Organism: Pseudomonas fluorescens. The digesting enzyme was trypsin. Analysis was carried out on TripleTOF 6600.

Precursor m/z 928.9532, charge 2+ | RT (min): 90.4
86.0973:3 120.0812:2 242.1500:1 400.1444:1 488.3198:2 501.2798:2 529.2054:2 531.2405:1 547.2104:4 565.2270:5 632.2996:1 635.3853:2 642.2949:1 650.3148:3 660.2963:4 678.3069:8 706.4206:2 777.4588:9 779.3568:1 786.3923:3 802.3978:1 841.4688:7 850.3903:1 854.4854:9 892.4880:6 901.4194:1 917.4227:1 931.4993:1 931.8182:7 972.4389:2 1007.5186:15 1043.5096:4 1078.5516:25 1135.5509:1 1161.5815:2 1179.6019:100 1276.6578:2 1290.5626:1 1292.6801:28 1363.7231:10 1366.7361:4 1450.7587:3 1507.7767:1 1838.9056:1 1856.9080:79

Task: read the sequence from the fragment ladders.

The neutral mass is 1855.892 Da for the 2+ precursor at m/z 928.9532.

y series, read from the C-terminus, starting from water plus a proton (19.018):
y(n) 488.3198: +469.3020 = residues not identified by this step
y(n) 635.3853: +147.0655 = F
y(n) 706.4206: +71.0353 = A
y(n) 777.4588: +71.0382 = A
y(n) 892.4880: +115.0292 = D
y(n) 1007.5186: +115.0306 = D
y(n) 1078.5516: +71.0330 = A
y(n) 1179.6019: +101.0503 = T
y(n) 1292.6801: +113.0782 = L/I
y(n) 1363.7231: +71.0430 = A
y(n) 1450.7587: +87.0356 = S
y(n) 1507.7767: +57.0180 = G
How far from the last y ion to MH+? 349.12 = residues not identified by this step

The b ladder begins at 1.007 (a proton) and is read from the N-terminus:
b(n) 565.2270: +564.2197 = residues not identified by this step
b(n) 678.3069: +113.0799 = L/I
b(n) 779.3568: +101.0499 = T
b(n) 850.3903: +71.0335 = A

These steps get as far as [gap 349.12]GSALTADDAAF[gap 469.3020], leaving the gaps open. Any L could be I.

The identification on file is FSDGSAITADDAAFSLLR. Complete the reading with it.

349.12 Da is FSD, whose residues add up to 349.127.
469.3020 Da is SLLR, whose residues add up to 469.301.
Its calculated mass is 1855.895 Da, and the precursor gives 1855.892.

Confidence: secure
Assigned peaks: 86.0973 imm. L/I, 120.0812 imm. F, 488.3198 y4, 547.2104 b6-H2O, 565.2270 b6, 635.3853 y5, 650.3148 a7, 660.2963 b7-H2O, 678.3069 b7, 706.4206 y6, 777.4588 y7, 779.3568 b8, 850.3903 b9, 892.4880 y8, 1007.5186 y9, 1078.5516 y10, 1161.5815 y11-H2O, 1179.6019 y11, 1292.6801 y12, 1363.7231 y13, 1450.7587 y14, 1507.7767 y15, 1856.9080 prec